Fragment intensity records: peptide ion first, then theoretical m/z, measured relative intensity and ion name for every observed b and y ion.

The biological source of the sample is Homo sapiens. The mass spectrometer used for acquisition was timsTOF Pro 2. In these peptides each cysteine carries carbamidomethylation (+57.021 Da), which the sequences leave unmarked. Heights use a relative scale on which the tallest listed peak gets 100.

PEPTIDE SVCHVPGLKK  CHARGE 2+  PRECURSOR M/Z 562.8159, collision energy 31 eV
275.208 24 y2
347.138 47 b3
388.292 42 y3
445.313 17 y4
484.197 52 b4
542.366 100 y5
583.266 25 b5
641.434 32 y6
737.340 39 b7
778.493 61 y7
850.424 7 b8
938.524 42 y8
978.519 21 b9

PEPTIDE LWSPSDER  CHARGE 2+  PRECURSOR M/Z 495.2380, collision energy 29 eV
300.171 12 b2
304.162 46 y2
387.203 15 b3
419.188 12 y3
506.221 34 y4
603.273 53 y5
690.305 100 y6
815.357 9 b7
876.385 20 y7

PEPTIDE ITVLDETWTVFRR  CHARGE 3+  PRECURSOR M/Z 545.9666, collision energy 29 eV
314.207 63 b3
432.746 100 y6++
542.318 49 b5
547.791 43 y8++
577.357 46 y4
605.304 71 y9++
661.846 69 y10++
678.405 32 y5
711.380 96 y11++
761.904 98 y12++
864.484 35 y6
965.532 48 y7
1094.574 72 y8
1209.601 57 y9
1305.672 8 b11

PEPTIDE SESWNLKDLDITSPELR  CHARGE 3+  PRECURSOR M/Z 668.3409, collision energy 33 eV
217.082 8 b2
257.653 54 y4++
288.203 14 y2
301.169 11 y5++
304.114 8 b3
351.693 8 y6++
417.246 11 y3
490.193 12 b4
514.298 38 y4
594.780 16 b10++
601.330 65 y5
604.236 13 b5
643.851 31 y11++
651.322 13 b11++
700.393 11 y12++
701.846 8 b12++
702.378 100 y6
717.320 11 b6
745.362 4 b13++
757.415 12 y13++
815.462 24 y7
845.415 10 b7
850.454 11 y14++
893.970 39 y15++
930.489 12 y8
958.492 13 y16++
960.442 10 b8
1043.573 1 y9
1073.526 9 b9
1158.600 6 y10
1188.553 11 b10
1286.695 6 y11

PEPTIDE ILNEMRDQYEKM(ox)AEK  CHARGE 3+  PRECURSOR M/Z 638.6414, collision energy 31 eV
227.175 27 b2
276.155 23 y2
341.218 39 b3
347.193 3 y3
494.228 13 y4
579.261 13 y9++
622.323 15 y5
657.311 23 y10++
722.832 19 y11++
751.365 21 y6
787.353 21 y12++
844.374 100 y13++
872.429 8 b7
900.916 45 y14++
914.429 33 y7
1000.488 16 b8

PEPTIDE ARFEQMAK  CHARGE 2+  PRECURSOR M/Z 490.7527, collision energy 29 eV
218.150 20 y2
349.190 28 y3
375.214 19 b3
477.249 16 y4
504.257 100 b4
606.292 33 y5
632.315 84 b5
753.360 38 y6
763.356 86 b6
834.393 33 b7